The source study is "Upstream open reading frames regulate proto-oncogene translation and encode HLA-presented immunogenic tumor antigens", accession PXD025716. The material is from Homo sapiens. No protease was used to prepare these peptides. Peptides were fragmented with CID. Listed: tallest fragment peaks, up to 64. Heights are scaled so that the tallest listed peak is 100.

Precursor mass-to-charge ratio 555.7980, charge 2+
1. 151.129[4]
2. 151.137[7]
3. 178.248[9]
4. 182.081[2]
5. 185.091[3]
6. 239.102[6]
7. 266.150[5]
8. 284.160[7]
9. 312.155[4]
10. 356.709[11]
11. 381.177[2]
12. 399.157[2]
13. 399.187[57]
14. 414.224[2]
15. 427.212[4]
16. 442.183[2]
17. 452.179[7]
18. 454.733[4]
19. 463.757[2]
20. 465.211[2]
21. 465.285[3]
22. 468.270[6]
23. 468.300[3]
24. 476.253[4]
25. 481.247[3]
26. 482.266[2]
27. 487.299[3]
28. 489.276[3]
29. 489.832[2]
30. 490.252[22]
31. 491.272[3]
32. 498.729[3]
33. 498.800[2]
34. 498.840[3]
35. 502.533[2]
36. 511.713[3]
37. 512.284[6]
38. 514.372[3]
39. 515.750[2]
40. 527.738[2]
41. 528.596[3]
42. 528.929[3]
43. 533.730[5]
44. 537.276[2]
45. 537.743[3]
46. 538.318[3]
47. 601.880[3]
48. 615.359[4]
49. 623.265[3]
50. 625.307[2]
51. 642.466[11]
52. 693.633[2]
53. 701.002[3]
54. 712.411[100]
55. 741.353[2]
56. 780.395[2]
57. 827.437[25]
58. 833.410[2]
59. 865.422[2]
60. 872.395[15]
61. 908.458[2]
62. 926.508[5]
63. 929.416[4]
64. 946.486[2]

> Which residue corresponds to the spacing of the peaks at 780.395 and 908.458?
Delta = 128.063; match: glutamine (Q) (residue mass 128.059).

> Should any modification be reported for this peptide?
No, nothing to report.

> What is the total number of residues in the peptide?
Peptide length = 11 residues.

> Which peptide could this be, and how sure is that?
- SPVDPGARQAL (prob. 99%)

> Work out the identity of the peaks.
487.299 y4 | 615.359 y6 +GA | 712.411 y7 +P | 356.709 y7++ | 827.437 y8 +D | 414.224 y8++ | 926.508 y9 +V | 463.757 y9++ | 512.284 y10++ +P | 185.091 b2 +SP | 284.160 b3 +V | 399.187 b4 +D | 780.395 b8 | 908.458 b9 +Q | 454.733 b9++ | 490.252 b10++ +A | 266.150 b3-H2O | 381.177 b4-H2O | 481.247 b10-H2O++ | 312.155 PVD internal

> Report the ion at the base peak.
m/z 712.411 is labelled y7, which refers to the last 7 residues (PGARQAL), charge 1+.

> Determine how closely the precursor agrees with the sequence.
Taking 555.7987 as the calculated m/z, the error equals -1.3 ppm.

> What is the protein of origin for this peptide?
Rap guanine nucleotide exchange factor 6 (RAPGEF6, Q8TEU7), residues 3 to 13.